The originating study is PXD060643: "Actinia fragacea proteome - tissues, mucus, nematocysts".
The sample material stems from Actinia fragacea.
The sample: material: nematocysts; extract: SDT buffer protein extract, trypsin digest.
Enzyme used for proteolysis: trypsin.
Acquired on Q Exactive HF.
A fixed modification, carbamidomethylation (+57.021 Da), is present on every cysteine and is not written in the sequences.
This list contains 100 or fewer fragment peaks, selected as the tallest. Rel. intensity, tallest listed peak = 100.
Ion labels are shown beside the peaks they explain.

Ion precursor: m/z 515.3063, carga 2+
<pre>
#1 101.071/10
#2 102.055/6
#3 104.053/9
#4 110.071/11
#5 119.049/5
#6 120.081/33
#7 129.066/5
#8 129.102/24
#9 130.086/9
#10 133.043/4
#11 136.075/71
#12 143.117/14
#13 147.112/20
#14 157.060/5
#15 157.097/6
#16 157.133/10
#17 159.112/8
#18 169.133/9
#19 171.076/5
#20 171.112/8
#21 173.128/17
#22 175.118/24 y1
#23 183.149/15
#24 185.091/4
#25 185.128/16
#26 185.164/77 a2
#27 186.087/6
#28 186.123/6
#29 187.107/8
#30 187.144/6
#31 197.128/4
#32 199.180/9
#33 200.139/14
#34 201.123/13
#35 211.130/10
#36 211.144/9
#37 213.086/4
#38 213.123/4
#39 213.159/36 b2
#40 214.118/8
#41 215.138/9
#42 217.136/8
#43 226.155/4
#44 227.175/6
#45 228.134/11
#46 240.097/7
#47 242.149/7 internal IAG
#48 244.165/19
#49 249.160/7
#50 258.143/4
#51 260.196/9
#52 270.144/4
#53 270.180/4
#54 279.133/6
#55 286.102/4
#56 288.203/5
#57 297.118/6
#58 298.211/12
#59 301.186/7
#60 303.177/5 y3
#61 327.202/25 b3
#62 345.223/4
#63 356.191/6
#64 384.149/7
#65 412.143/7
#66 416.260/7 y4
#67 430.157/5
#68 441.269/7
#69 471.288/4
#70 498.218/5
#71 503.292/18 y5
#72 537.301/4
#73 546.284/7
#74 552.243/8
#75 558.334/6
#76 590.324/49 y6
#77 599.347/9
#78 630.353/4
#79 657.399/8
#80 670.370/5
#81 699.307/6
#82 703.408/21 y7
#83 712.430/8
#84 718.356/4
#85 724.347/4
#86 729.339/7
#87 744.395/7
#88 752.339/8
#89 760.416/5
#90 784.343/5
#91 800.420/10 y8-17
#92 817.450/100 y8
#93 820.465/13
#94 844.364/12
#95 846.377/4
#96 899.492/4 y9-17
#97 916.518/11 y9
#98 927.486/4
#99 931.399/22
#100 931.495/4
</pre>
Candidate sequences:
* IVNLSSIAGR (prob. 99%)
PTMs: none
Theoretical neutral mass: 1028.5978 Da
Mass error: +0.2 ppm
Backbone bonds with an ion: 8 of 9
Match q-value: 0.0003
Source protein: Retinol dehydrogenase 7-like (LOC116301075, A0A6P8IGT0)
Location: 169-178
Neutral mass: 1028.598 Da